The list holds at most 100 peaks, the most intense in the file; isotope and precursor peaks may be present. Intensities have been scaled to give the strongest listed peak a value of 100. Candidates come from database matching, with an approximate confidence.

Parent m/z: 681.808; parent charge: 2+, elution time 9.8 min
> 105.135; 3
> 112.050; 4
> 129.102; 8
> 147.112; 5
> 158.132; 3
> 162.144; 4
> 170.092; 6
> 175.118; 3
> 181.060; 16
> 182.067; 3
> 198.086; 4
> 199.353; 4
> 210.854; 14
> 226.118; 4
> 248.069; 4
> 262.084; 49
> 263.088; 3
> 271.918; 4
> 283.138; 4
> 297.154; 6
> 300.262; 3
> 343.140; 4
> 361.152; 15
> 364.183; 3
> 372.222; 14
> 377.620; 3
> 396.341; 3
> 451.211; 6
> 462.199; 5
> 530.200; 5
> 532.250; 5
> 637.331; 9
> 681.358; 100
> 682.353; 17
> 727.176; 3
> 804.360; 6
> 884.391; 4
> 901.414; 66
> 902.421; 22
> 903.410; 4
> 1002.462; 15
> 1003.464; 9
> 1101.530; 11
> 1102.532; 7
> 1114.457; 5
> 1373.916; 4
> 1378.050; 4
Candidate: NM[Oxidation]VTPGQSC[Carbamidomethyl]PQK
Certainty: 99%
Lower-ranked matches: -
Bonds covered: 7 of 11; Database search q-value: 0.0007; From protein: Fructose-bisphosphate aldolase (LOC116288771, A0A6P8H7K2); Specificity: one end was not made by the enzyme
Marked peaks: 129.102 y1-H2O, 147.112 y1, 198.086 b2-CH4SO, 226.118 internal-PQ, 248.069 internal-SC[Carbamidomethyl], 262.084 b2, 263.088 b2+i, 283.138 internal-PGQ, 297.154 b3-CH4SO, 343.140 b3-H2O, 361.152 b3, 372.222 y3, 451.211 y8(2+), 462.199 b4, 530.200 internal-PGQSC[Carbamidomethyl], 532.250 y4, 804.360 y7, 884.391 y8-NH3, 901.414 y8, 902.421 y8+i, 1002.462 y9, 1003.464 y9+i, 1101.530 y10, 1102.532 y10+i

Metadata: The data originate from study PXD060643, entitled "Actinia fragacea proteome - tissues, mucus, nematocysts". The sample material stems from Actinia fragacea. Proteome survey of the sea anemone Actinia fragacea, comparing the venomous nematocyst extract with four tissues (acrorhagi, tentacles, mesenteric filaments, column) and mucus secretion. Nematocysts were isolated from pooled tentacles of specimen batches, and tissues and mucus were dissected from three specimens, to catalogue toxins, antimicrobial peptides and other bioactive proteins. Sample details: extract: SDT buffer protein extract, trypsin digest. Digest: trypsin. Data acquired on Q Exactive HF.